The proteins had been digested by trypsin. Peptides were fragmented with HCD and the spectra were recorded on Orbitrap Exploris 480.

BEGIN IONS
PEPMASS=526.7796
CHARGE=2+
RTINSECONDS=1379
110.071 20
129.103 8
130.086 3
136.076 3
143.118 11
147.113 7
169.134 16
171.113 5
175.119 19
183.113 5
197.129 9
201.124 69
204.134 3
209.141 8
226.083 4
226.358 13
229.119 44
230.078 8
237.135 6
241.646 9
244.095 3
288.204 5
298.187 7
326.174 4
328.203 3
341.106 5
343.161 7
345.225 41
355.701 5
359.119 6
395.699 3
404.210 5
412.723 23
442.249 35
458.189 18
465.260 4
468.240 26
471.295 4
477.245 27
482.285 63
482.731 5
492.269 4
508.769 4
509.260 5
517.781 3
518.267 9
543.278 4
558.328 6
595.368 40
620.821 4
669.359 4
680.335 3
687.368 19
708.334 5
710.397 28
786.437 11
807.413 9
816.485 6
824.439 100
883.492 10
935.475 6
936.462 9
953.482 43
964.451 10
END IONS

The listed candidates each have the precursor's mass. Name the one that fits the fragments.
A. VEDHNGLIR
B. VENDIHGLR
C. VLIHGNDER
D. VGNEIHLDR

B = VENDIHGLR. Matched b and y ions: 7 for A, 17 for B, 3 for C and 3 for D.

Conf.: confident, 99%
Fragment ions: y(7) (824.439) | a(2) (201.124) | y(4) (482.285) | b(2) (229.119) | y(8) (953.482) | y(3) (345.225) | y(5) (595.368) | y(6) (710.397) | y(8) 2+ (477.245) | y(8)-H2O 2+ (468.240) | y(7) 2+ (412.723) | immonium H (110.071) | y(1) (175.119) | b(4) (458.189) | internal-GL-CO (143.118) | y(7)-NH3 (807.413) | y(8)-NH3 (936.462) | y(4) 2+ (241.646) | precursor-NH3 2+ (518.267) | internal-ND (230.078) | y(5) 2+ (298.187) | b(3) (343.161) | internal-END (359.119) | y(8)-H2O (935.475) | y(2) (288.204) | y(6) 2+ (355.701) | internal-GL (171.113) | y(7)-NH3 2+ (404.210) | b(6) (708.334) | internal-EN-H2O (226.083) | y(4)-NH3 (465.260) | internal-EN (244.095) | a(6) (680.335) | y(3)-NH3 (328.203)